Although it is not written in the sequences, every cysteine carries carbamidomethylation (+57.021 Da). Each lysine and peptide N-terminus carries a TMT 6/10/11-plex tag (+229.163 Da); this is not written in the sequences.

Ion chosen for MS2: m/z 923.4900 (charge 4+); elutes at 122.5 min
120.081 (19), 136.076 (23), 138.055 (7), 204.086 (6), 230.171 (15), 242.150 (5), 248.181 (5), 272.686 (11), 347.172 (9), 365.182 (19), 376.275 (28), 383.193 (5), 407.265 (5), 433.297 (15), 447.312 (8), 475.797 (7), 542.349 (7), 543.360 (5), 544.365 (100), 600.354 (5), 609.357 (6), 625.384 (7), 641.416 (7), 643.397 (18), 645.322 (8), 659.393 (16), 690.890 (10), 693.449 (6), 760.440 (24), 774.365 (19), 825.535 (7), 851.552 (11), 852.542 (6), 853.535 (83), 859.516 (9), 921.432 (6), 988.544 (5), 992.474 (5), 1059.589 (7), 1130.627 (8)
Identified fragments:
  376.275 y1
  447.312 y2
  544.365 y3
  272.686 y3++
  659.393 y4
  760.440 y5
  859.516 y6
  988.544 y7
  1059.589 y8
  1130.627 y9
  542.349 b3
  643.397 b4
  853.535 b6
  625.384 b4-H2O
  825.535 a6
  242.150 int QL
  383.193 int PPST
  645.322 int PPSTYV
  120.081 Imm-F
  136.076 Imm-Y
  230.171 whole tag
Proposed sequence: AQLTPLPPSTYVEFAVAATDCVAAEVTDPAK - probable, 90%
Calculated mass: 3689.9268 Da | Intensity explained: 72% | From protein: Alpha-2-HS-glycoprotein (AHSG, A0A8C0P2U0) | Protein positions: 188-218

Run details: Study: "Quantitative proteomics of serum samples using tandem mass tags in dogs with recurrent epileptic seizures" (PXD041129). Species: Canis lupus. Recorded for this sample: material: serum. Digest: trypsin. Analysis was carried out on Q Exactive.